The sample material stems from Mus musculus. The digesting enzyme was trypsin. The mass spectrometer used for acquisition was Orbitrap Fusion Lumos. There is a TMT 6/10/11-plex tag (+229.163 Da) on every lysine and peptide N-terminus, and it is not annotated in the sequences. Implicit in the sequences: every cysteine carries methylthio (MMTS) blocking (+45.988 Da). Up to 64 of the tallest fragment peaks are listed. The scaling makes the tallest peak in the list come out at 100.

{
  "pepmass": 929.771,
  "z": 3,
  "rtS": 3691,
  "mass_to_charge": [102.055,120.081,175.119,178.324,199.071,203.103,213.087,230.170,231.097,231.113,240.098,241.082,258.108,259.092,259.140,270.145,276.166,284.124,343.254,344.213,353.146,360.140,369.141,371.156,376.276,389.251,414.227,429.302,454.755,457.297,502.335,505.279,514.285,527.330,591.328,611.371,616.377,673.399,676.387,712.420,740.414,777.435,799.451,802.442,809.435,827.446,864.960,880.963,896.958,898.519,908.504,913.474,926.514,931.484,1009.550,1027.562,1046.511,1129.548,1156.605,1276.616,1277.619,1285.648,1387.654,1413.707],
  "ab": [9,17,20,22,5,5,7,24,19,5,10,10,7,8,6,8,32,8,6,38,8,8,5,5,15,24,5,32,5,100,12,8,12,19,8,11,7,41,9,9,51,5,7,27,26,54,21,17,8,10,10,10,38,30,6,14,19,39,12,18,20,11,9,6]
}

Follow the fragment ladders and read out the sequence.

A precursor at m/z 929.771 with charge 3+ means a neutral mass of 2786.291 Da.

y ions, from the C-terminus, starting at water plus a proton (19.018):
y1 175.119: +156.101 = R
y2 276.166: +101.047 = T
y3 389.251: +113.085 = L/I
y4 502.335: +113.084 = L/I
y5 616.377: +114.042 = N
y6 673.399: +57.022 = G
y7 802.442: +129.043 = E
y8 931.484: +129.042 = E
y9 1046.511: +115.027 = D
From the end of the y ladder to the whole peptide (MH+): 1740.79 = an open gap

From the N-terminus, the b series, with one proton (1.007) as its origin:
b1 344.213: +343.206 = N with the terminal +229.16
b2 457.297: +113.084 = L/I
b4 611.371: +154.074 = a gap that may be G + P (this step gives no order)
b5 740.414: +129.043 = E
b6 827.446: +87.032 = S
b7 926.514: +99.068 = V
b8 1027.562: +101.048 = T
b9 1156.605: +129.043 = E
b10 1285.648: +129.043 = E
b11 1413.707: +128.059 = Q

The complement of y 1046.511 lies 328.09 from b 1413.707: an open gap

Putting the steps together: NL[154.074 Da]ESVTEEQ[328.09 Da]DEEGNLLTR. This is not a full sequence. Any L could be I.

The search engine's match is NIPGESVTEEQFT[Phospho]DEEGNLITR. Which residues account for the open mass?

154.074 Da is PG, whose residues add up to 154.074.
328.09 Da is FT[Phospho], whose residues add up to 328.082.
The whole peptide comes to 2786.285 Da, against 2786.291 measured.

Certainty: 0.99
Assigned peaks: 175.119 y1, 276.166 y2, 389.251 y3, 502.335 y4, 616.377 y5, 673.399 y6, 802.442 y7, 931.484 y8, 1046.511 y9, 344.213 b1, 457.297 b2, 611.371 b4, 740.414 b5, 827.446 b6, 926.514 b7, 1027.562 b8, 1156.605 b9, 1285.648 b10, 1413.707 b11, 259.140 y2-NH3, 913.474 y8-H2O, 1129.548 y10-H3PO4, 1276.616 y11-H3PO4, 809.435 b6-H2O, 908.504 b7-H2O, 1009.550 b8-H2O, 429.302 a2, 712.420 a5, 799.451 a6, 898.519 a7, 203.103 int TE-CO, 213.087 int TE-H2O, 231.097 int TE, 240.098 int EQ-H2O, 241.082 int EE-H2O, 258.108 int EQ, 259.092 int EE, 284.124 int PGE, 360.140 int TEE, 371.156 int PGES, 102.055 imm. E, 120.081 imm. F, 230.170 intact tag, 1277.619 y11-H3PO4 M+1